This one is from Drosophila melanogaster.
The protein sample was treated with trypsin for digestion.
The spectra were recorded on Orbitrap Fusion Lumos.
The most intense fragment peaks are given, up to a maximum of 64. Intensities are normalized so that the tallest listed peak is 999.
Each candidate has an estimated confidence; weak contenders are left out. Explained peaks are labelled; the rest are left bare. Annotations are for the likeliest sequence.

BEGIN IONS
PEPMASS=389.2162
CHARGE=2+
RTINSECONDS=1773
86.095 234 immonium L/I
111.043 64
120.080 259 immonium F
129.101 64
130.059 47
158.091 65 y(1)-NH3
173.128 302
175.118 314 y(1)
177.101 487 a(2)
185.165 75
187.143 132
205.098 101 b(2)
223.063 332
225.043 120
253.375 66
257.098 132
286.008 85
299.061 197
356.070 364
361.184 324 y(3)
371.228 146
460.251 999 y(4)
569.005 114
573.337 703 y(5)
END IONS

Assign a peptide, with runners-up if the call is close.
GFIVADR (90%)